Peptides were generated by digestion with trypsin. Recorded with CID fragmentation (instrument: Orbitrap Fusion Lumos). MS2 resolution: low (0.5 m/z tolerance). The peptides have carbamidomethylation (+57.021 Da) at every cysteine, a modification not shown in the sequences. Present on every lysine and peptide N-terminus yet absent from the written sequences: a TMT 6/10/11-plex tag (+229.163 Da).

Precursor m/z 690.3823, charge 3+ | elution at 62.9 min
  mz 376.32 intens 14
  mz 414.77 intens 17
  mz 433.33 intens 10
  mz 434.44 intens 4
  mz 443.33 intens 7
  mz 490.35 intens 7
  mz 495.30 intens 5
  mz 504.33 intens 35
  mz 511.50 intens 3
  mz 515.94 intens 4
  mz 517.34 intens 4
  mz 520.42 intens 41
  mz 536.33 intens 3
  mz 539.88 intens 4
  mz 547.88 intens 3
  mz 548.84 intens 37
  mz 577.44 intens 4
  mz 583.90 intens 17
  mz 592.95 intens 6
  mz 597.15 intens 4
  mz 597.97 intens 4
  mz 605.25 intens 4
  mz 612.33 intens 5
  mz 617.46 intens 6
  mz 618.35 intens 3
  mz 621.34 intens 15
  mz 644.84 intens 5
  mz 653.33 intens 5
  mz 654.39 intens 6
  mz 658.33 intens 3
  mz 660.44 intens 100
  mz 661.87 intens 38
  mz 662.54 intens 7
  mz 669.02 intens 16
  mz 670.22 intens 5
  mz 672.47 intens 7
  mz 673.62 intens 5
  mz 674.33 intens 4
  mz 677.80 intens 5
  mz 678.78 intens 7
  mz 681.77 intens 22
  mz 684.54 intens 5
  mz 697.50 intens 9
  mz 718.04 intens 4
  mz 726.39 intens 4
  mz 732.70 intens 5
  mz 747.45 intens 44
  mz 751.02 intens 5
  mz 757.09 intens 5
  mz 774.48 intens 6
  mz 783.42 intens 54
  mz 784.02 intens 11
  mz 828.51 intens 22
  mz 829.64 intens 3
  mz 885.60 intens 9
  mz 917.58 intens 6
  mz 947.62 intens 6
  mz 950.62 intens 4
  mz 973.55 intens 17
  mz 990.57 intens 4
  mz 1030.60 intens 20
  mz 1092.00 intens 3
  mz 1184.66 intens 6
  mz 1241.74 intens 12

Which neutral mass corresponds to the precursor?
2068.125 Da = 3 × (m/z − 1.00728).

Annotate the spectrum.
376.32	y1 +K
504.33	y2 +Q
617.46	y3 +I
828.51	y5 +PN
414.77	y5^2
885.60	y6 +G
443.33	y6^2
520.42	y8^2 +PG
548.84	y9^2 +G
661.87	y11^2 +PE
726.39	y12^2 +E
517.34	b3 +SSI
747.45	b5 +TE
973.55	b7 +PE
1030.60	b8 +G
515.94	b8^2
1184.66	b10 +PG
592.95	b10^2
1241.74	b11 +G
621.34	b11^2
783.42	b14^2 +PNI
583.90	b10-H2O^2
774.48	b14-H2O^2
829.64	y5 iso1

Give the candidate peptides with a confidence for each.
- SSITEPEGPGGPNIQK (confidence 0.99)

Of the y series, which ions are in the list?
y1, y2, y3, y5, y6, y8, y9, y11 and y12.

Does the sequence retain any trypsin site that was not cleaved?
None present.

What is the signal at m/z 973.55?
Identity of m/z 973.55: b7 - the first 7 residues (SSITEPE), charge 1+.